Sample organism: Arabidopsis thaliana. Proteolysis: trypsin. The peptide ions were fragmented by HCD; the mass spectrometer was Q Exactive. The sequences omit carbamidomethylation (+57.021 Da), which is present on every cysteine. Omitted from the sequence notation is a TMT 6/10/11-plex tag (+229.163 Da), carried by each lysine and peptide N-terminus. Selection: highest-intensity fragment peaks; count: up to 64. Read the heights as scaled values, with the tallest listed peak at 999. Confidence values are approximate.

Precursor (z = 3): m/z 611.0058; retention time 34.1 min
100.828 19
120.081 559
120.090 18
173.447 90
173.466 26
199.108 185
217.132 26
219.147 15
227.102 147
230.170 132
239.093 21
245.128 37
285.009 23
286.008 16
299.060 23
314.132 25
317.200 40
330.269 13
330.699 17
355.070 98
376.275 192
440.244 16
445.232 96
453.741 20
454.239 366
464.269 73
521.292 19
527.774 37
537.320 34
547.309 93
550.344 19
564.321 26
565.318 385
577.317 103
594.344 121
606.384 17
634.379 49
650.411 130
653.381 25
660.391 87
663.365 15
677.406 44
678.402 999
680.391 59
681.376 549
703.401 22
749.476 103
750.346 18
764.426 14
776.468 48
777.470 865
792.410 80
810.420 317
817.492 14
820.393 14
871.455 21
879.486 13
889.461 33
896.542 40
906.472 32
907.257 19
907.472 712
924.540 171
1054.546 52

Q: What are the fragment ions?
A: 376.275 (y1), 594.344 (y2), 681.376 (y3), 810.420 (y4), 907.472 (y5), 454.239 (y5²⁺), 1054.546 (y6), 527.774 (y6²⁺), 317.200 (b1), 464.269 (b2), 565.318 (b3), 678.402 (b4), 777.470 (b5), 924.540 (b6), 663.365 (y3-H2O), 792.410 (y4-H2O), 889.461 (y5-H2O), 445.232 (y5-H2O²⁺), 547.309 (b3-H2O), 660.391 (b4-H2O), 537.320 (a3), 650.411 (a4), 749.476 (a5), 896.542 (a6), 199.108 (int PE-CO), 217.132 (int FP-CO), 227.102 (int PE), 245.128 (int FP), 314.132 (int PES), 120.081 (immonium F), 230.170 (cleaved tag)

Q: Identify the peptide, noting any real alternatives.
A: SFTLVFPESW(diox)K (0.90)

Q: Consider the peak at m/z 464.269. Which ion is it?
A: The signal at m/z 464.269 is annotated b2: the first 2 residues (SF), charge 1+.

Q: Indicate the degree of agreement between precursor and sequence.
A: -0.7 ppm, based on a calculated m/z of 611.0063.